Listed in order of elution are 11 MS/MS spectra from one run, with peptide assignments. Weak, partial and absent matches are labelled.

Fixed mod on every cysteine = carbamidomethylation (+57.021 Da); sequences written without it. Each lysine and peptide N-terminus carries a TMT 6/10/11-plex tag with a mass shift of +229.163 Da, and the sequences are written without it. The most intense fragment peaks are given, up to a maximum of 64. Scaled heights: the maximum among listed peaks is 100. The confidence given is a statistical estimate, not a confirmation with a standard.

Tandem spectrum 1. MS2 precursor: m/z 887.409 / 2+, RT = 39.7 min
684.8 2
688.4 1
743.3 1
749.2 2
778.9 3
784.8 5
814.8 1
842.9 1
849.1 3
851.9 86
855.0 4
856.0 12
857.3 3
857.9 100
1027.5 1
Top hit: unassigned

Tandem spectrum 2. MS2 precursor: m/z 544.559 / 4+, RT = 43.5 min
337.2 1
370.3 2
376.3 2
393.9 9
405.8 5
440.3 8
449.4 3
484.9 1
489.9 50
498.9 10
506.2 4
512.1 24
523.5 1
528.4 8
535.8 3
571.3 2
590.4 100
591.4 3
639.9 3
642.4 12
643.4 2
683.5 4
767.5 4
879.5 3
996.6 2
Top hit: unknown

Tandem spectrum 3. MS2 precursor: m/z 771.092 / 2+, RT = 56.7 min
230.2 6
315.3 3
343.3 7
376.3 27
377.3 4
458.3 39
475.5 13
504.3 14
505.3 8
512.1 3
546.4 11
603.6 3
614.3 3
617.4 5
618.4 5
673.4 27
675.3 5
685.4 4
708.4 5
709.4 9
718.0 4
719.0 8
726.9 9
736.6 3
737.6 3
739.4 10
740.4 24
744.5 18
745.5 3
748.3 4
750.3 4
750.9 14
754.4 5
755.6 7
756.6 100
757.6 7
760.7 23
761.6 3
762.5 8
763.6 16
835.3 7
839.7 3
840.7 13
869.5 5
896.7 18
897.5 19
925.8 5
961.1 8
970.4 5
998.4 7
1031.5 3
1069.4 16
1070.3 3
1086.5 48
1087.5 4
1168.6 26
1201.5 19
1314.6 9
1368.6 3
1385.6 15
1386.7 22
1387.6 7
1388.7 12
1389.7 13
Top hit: none found

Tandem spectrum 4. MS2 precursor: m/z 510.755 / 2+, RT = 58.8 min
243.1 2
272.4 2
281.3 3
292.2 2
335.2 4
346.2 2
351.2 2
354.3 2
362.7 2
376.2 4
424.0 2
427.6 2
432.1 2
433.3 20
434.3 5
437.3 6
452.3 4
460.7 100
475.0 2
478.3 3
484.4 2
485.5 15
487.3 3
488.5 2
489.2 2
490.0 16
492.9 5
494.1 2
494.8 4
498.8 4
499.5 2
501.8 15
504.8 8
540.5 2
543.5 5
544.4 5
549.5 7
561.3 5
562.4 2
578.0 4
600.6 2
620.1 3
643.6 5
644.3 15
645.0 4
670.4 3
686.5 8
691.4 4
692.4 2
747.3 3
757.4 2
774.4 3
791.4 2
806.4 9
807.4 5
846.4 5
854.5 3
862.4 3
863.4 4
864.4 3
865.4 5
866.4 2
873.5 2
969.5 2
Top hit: unknown

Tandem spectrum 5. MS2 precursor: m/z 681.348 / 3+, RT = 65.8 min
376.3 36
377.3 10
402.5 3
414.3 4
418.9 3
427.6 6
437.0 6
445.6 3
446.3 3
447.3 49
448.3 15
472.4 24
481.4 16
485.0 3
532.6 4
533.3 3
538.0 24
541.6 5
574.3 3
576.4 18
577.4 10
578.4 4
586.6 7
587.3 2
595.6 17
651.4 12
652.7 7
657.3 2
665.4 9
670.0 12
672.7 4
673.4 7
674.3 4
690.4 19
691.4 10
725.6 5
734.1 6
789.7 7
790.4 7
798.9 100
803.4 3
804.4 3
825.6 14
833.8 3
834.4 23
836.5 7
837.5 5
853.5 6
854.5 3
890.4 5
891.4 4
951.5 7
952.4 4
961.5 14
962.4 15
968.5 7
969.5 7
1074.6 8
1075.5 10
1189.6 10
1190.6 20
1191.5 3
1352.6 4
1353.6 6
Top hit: no confident match

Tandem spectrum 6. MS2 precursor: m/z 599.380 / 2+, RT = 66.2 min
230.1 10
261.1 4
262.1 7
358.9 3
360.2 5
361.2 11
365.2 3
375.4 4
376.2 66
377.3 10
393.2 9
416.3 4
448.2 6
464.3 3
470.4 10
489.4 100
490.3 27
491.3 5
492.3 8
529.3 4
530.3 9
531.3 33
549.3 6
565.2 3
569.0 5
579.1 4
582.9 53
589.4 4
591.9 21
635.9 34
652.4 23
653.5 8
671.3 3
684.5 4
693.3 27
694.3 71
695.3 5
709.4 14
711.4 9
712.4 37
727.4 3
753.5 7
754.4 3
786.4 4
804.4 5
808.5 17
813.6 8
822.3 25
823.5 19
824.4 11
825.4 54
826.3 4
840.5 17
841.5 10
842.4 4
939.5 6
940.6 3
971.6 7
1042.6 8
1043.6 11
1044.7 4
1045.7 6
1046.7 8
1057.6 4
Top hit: not identified

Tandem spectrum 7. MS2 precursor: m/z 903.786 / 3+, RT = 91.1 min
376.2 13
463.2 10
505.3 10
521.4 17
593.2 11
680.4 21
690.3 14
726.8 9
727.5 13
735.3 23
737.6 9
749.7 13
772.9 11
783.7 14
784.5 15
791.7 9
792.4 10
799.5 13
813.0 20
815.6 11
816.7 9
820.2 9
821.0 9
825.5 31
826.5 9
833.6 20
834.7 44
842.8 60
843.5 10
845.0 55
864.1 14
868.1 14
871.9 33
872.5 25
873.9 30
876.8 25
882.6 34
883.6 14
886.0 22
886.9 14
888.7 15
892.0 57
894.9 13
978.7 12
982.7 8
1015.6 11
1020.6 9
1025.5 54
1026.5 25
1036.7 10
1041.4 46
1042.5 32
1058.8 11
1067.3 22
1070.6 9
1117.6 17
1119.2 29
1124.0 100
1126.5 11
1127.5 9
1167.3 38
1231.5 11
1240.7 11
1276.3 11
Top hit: unknown

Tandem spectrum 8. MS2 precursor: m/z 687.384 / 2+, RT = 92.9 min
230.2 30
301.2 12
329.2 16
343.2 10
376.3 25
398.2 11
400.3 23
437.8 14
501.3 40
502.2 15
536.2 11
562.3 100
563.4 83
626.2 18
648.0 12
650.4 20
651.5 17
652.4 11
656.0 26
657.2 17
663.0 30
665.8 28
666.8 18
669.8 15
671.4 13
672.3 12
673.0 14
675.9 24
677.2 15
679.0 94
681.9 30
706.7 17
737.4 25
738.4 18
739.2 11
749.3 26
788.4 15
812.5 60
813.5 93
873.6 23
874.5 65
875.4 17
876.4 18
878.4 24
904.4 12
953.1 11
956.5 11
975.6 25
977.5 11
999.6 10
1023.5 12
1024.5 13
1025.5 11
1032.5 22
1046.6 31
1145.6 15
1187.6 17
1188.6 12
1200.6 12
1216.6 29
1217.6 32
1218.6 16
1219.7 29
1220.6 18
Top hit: unknown

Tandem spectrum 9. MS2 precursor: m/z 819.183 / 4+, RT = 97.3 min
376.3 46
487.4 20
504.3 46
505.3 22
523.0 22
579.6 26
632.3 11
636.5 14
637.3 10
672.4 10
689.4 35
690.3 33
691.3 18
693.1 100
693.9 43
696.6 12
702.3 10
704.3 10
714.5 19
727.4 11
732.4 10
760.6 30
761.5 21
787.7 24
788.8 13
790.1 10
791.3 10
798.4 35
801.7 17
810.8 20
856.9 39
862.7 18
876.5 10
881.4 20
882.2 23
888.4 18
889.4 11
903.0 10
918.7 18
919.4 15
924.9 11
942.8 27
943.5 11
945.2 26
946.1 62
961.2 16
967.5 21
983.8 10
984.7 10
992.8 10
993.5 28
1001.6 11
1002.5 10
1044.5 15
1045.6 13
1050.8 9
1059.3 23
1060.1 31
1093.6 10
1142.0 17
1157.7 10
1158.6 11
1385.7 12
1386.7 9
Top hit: none found

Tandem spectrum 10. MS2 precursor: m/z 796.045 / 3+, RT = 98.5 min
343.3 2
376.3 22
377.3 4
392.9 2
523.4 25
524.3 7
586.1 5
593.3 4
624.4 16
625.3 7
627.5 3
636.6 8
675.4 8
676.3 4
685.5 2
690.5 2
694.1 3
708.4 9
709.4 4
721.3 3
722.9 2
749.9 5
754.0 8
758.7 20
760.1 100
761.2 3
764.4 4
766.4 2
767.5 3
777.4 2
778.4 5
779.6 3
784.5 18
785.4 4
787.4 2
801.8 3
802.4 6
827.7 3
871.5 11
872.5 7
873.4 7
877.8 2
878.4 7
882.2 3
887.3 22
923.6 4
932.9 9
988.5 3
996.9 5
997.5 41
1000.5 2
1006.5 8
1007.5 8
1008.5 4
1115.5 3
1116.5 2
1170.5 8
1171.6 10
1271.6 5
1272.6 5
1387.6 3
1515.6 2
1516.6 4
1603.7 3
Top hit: no reliable match

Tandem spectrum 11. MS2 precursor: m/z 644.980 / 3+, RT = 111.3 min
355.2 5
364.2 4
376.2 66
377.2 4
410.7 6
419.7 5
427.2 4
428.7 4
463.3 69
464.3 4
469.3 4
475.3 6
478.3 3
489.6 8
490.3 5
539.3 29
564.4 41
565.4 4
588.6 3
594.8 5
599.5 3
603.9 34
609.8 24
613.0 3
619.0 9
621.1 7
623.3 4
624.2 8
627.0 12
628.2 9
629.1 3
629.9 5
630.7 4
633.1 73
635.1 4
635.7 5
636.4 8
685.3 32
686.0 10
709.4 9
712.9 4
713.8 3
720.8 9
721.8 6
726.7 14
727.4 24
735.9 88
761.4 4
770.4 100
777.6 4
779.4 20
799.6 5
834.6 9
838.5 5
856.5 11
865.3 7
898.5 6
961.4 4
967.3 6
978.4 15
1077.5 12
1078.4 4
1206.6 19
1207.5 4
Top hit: no reliable match

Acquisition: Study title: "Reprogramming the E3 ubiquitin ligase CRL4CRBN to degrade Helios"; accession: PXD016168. Source species: Homo sapiens. Sample details: run type: fraction series; strain: Jurkat; material: cells; health: T-cell acute lymphoblastic leukemia cell line; time: 4 hours; tmt channels: vehicle (DMSO) x3, ALV1 1 µM, ALV2 1 µM; fraction: 3. Cleavage enzyme: trypsin. The instrument was Orbitrap Fusion Lumos, and the fragmentation method was CID. Expect fragment mass errors of up to 0.5 m/z.